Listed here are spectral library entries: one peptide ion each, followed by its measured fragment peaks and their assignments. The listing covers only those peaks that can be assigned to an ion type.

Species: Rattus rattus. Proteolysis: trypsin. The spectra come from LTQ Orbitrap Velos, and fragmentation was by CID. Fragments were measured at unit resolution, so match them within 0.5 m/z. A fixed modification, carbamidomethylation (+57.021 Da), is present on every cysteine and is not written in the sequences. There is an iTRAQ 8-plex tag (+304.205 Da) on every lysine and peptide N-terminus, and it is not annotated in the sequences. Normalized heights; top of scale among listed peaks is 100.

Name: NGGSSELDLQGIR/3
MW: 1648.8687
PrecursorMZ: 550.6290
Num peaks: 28
175.09 22 y1
288.26 14 y2
345.30 93 y3
407.95 14 y7²⁺
409.88 24 b6-H2O²⁺
418.64 16 b6²⁺
419.32 15 b1
473.31 55 y4
474.34 12 y4 iso1
475.42 22 b7²⁺
586.39 27 y5
587.43 8 y5 iso1
589.48 60 b9²⁺
620.39 22 b4
653.44 29 b10²⁺
682.04 100 b11²⁺
689.47 8 b5-H2O
701.46 71 y6
702.45 16 y6 iso1
707.35 10 b5
738.62 100 b12²⁺
814.54 29 y7
815.54 11 y7 iso1
836.46 57 b6
837.46 11 b6 iso1
949.55 8 b7
1064.59 28 b8
1065.57 10 b8 iso1
Posterior probability: 0.99

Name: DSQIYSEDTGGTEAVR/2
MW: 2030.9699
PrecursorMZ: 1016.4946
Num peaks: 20
420.34 54 b1
507.25 18 b2
635.41 10 b3
748.42 34 b4
790.41 100 y8
791.52 19 y8 iso1
887.46 11 y9-H2O
905.50 12 y9
1121.55 29 y11
1122.62 11 y11 iso1
1242.57 42 b8
1243.65 36 b8 iso1
1284.70 54 y12
1285.70 34 y12 iso1
1397.70 11 y13
1398.65 11 y13 iso1
1525.73 8 y14
1612.73 27 y15
1613.80 28 y15 iso1
1858.04 9 b15
Posterior probability: 0.99

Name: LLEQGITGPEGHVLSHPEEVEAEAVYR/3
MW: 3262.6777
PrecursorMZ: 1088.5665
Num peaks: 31
418.33 15 b1
508.19 7 y4
531.44 8 b2
660.42 12 b3
708.40 8 y6
769.14 21 b12²⁺
788.56 9 b4
818.33 7 b13²⁺
845.59 13 b5
875.31 8 b14²⁺
936.49 9 y8
958.66 17 b6
959.65 9 b6 iso1
961.77 7 y17²⁺
987.32 7 b16²⁺
1059.61 9 b7
1153.75 11 y21²⁺
1238.94 8 y23²⁺
1291.64 100 y11
1292.63 64 y11 iso1
1342.75 10 b10
1367.43 9 y25²⁺
1399.76 12 b11
1400.73 7 b11 iso1
1423.94 14 y26²⁺
1428.60 19 y12
1429.61 11 y12 iso1
1515.72 19 y13
1516.67 15 y13 iso1
1628.68 17 y14
1629.68 16 y14 iso1
Posterior probability: 0.99